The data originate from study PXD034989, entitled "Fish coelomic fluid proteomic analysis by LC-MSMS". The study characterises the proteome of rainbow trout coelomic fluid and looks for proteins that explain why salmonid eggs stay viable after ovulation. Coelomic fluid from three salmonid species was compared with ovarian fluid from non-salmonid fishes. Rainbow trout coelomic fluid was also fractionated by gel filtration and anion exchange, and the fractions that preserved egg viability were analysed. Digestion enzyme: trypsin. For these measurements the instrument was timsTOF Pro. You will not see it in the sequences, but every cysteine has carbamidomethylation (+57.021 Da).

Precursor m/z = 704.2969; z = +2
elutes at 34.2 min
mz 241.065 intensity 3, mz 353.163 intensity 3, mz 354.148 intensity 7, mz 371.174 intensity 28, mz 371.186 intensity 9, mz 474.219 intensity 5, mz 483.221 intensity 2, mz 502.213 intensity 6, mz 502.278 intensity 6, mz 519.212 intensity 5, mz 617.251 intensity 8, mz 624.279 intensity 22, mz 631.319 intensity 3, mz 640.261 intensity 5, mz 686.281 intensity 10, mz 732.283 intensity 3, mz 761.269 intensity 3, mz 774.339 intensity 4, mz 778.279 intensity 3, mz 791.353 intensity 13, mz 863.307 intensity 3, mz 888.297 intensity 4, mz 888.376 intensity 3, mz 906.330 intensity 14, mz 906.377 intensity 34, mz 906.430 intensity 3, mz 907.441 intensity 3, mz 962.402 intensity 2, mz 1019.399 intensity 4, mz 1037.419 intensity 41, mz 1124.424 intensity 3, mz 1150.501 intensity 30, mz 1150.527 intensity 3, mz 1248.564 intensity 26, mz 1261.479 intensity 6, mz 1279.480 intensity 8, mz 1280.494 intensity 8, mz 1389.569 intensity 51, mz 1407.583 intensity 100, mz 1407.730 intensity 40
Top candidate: CPLMDCEFAHK
Probability: 0.99
Formula: C59H90N16O18S3 | Share of listed intensity explained: 59% | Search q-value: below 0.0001 | Stretches of unproven order: F8-A9
Interpreted peaks:
ion	m/z
y(4)	502.28
y(5)	631.32
y(6)	791.35
y(7)	906.38
y(8)	1037.42
y(8)^2+	519.21
y(9)	1150.50
y(10)^2+	624.28
b(3)	371.17
b(4)	502.21
b(9)	1124.42
b(10)	1261.48
y(7)-H2O	888.38
y(8)-H2O	1019.40
b(3)-H2O	353.16
b(7)-H2O	888.30
a(4)	474.22
prec	1407.58